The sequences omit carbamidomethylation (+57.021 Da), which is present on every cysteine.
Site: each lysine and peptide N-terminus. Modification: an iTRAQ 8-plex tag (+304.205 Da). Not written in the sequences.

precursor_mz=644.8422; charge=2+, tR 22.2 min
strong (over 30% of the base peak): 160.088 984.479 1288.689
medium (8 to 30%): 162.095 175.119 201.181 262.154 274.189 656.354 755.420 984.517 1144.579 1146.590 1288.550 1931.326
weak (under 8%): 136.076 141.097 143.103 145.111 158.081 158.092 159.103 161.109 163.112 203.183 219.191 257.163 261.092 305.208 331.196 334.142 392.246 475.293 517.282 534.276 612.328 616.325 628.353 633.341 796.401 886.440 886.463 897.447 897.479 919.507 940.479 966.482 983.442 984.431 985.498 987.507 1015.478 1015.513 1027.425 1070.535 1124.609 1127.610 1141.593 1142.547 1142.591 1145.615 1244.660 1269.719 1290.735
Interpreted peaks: 136.076 -> imm Y, 158.092 -> y1-NH3, 175.119 -> y1, 257.163 -> y2-NH3, 274.189 -> y2, 392.246 -> b1, 534.276 -> y4, 616.325 -> y5-NH3, 628.353 -> a3, 633.341 -> y5, 656.354 -> b3, 755.420 -> b4, 796.401 -> y6, 886.463 -> b5, 897.447 -> y7, 1015.513 -> b6, 1288.689 -> p
Rank 1: STYVMEVR 99%
Mods: only the fixed ones
Formula: C49[13C]7H93N14[15N]O17S
Precursor mass error: -7.9 ppm
Share of listed intensity explained: 41%
Bonds covered: 7 of 7
Neutral mass: 1287.670 Da
Residues the ladder does not order: none

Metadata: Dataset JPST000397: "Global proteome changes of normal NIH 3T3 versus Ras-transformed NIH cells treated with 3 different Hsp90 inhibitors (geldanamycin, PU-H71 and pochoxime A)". Biological source: Mus musculus. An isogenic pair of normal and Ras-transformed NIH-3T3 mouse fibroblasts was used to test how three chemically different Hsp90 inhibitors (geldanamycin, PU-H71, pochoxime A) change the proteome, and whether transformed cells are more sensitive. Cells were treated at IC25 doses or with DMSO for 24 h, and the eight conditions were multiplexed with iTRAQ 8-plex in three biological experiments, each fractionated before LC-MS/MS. Sample conditions: material: cultured fibroblast cells; time: 24 h treatment; medium: DMEM with 10% fetal bovine serum; mixed in run: normal NIH-3T3 and Ras-transformed NIH-3T3 cells treated with vehicle (DMSO), geldanamycin, PU-H71 or pochoxime A. The peptides result from digestion with trypsin. Mass spectrometer: TripleTOF 5600.